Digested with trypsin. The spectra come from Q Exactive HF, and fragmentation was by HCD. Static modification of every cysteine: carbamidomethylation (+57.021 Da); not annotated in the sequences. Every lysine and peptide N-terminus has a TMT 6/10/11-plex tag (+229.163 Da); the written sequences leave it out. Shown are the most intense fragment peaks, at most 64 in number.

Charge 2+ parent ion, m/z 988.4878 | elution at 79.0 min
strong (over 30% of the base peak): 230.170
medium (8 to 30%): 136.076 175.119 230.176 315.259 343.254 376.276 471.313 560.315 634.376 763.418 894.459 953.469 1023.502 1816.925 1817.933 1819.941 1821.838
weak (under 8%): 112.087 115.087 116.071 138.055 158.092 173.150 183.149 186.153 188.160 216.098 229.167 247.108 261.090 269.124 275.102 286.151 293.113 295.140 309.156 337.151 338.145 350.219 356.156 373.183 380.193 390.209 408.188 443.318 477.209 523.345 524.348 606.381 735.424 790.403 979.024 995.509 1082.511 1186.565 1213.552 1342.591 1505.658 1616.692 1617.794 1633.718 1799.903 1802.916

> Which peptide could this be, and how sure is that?
IQYEMEYTEGISQR
Chance of being right: 99%
Other contenders: -

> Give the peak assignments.
112.087 (Imm-R-NH3), 136.076 (Imm-Y), 158.092 (y1-NH3), 175.119 (y1), 216.098 (int(SQ)), 230.170 (cleaved tag), 261.090 (int(EM)), 275.102 (int(YE-H2O)), 286.151 (y2-NH3), 293.113 (int(YE)), 315.259 (a1), 343.254 (b1), 373.183 (y3-NH3), 390.209 (y3), 443.318 (a2), 471.313 (b2), 560.315 (y5), 606.381 (a3), 634.376 (b3), 735.424 (a4), 763.418 (b4), 790.403 (y7), 894.459 (b5), 953.469 (y8), 995.509 (a6), 1023.502 (b6), 1082.511 (y9), 1186.565 (b7), 1213.552 (y10), 1342.591 (y11), 1505.658 (y12), 1616.692 (y13-NH3), 1633.718 (y13)

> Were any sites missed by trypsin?
There are none.

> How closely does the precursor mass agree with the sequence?
We calculate m/z 988.4853, so the error is +2.6 ppm.

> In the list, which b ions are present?
b1, b2, b3, b4, b5, b6 and b7.

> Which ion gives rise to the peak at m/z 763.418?
m/z 763.418 is assigned as b4, that is, the first 4 residues (IQYE), charge 1+.